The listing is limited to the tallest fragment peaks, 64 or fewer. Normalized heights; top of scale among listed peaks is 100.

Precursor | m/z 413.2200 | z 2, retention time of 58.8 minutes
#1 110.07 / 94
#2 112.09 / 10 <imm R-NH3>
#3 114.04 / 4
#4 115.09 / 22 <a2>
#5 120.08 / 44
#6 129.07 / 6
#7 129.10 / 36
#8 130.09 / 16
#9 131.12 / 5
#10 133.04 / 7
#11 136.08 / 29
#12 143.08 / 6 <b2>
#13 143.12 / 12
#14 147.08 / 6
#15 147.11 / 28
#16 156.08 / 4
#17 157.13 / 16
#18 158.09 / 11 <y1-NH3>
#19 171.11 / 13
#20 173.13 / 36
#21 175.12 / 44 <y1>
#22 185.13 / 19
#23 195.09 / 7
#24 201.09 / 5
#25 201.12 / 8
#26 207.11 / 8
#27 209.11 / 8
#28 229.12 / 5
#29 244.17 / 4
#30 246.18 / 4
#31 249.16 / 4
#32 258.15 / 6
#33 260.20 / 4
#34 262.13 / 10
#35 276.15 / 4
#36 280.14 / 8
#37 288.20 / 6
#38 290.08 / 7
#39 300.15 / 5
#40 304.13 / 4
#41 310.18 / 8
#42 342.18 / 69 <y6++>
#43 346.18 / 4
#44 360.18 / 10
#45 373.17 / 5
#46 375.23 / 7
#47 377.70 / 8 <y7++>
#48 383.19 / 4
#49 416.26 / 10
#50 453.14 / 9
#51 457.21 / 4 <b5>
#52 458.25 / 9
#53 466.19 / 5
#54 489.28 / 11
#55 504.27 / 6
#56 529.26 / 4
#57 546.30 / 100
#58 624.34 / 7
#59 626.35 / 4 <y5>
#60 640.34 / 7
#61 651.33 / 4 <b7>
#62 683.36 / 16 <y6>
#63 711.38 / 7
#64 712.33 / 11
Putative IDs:
  AAGAWPPR (toss-up)
Precursor neutral mass: 824.425 Da

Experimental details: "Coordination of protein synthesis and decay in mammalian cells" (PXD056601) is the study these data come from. The sample under study is from Mus musculus. The study asks how changes in global protein synthesis rates alter protein degradation and dilution rates in mammalian cells. It combines live-cell imaging and modelling with label-free proteomics of mouse fibroblasts (NIH/3T3) and mouse embryonic stem cells (CGR8) treated with cycloheximide or DMSO vehicle. The protease here was trypsin. How were the spectra acquired? On Orbitrap Exploris 480, using HCD.